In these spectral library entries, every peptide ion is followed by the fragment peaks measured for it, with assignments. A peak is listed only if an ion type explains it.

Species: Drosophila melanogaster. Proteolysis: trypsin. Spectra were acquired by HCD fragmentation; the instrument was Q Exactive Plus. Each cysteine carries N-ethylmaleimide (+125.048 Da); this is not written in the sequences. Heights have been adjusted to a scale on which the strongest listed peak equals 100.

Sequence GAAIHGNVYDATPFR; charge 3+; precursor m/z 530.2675
110.072: 9 <H immonium>
129.066: 5 <b2>
136.076: 100 <Y immonium>
175.119: 18 <y1>
210.124: 10 <y3++>
279.098: 14 <internal YD>
322.188: 6 <y2>
402.214: 9 <y3-NH3>
419.240: 52 <y3>
450.247: 7 <b5>
520.289: 24 <y4>
573.318: 8 <y5-H2O>
591.325: 41 <y5>
621.310: 20 <b7>
638.808: 7 <y11++>
688.343: 9 <y6-H2O>
692.385: 10 <a8>
703.356: 6 <b8-NH3>
706.352: 65 <y6>
720.379: 53 <b8>
869.418: 13 <y7>
998.470: 10 <b10>
Match probability: 99%

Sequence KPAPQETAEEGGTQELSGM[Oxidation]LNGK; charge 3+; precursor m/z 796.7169
204.134: 17 <y2>
226.156: 14 <b2>
230.114: 13 <internal TQ>
258.109: 13 <internal QE>
297.192: 11 <b3>
318.177: 24 <y3>
431.261: 14 <y4>
537.767: 10 <y10-H2O++>
571.320: 11 <y6-CH4SO>
635.319: 53 <y6>
639.804: 15 <b13-H2O++>
648.809: 14 <b13++>
658.353: 22 <y7-CH4SO>
703.830: 21 <b14-H2O++>
712.836: 20 <b14++>
722.351: 100 <y7>
768.352: 21 <b15-H2O++>
771.438: 13 <y8-CH4SO>
777.357: 32 <b15++>
790.713: 12 <parent-H2O+++>
823.433: 21 <b8>
825.394: 11 <b16-NH3++>
835.436: 55 <y8>
900.478: 13 <y9-CH4SO>
952.472: 30 <b9>
964.478: 57 <y9>
1075.512: 15 <y10-NH3>
1081.513: 30 <b10>
1092.538: 10 <y10>
1138.537: 19 <b11>
1195.561: 34 <b12>
1296.604: 22 <b13>
Match probability: 99%

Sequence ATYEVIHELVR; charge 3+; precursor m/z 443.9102
102.056: 9 <E immonium>
110.072: 28 <H immonium>
136.076: 100 <Y immonium>
145.097: 88 <a2>
173.092: 55 <b2>
175.119: 34 <y1>
201.123: 23 <internal EV-CO>
229.118: 9 <internal EV>
237.124: 45 <internal TY-CO>
247.108: 10 <internal TY-H2O>
265.118: 54 <internal TY>
293.113: 68 <internal YE>
327.190: 64 <y5++>
383.732: 37 <y6++>
387.272: 17 <y3>
392.182: 30 <internal YEV>
433.267: 35 <y7++>
488.782: 36 <y8-H2O++>
497.788: 63 <y8++>
516.314: 44 <y4>
579.320: 71 <y9++>
629.844: 19 <y10++>
653.373: 98 <y5>
766.457: 55 <y6>
865.525: 47 <y7>
994.567: 14 <y8>
Match probability: 99%

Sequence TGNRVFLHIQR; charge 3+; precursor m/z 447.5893
110.072: 100 <H immonium>
120.081: 33 <F immonium>
175.119: 32 <y1>
277.164: 59 <y4++>
303.178: 32 <y2>
416.262: 84 <y3>
441.586: 14 <parent-H2O+++>
441.918: 18 <parent-NH3+++>
463.254: 16 <b8++>
528.289: 16 <b5>
553.321: 55 <y4>
620.359: 34 <y10++>
675.358: 33 <b6>
760.446: 18 <a7>
788.442: 50 <b7>
Match probability: 99%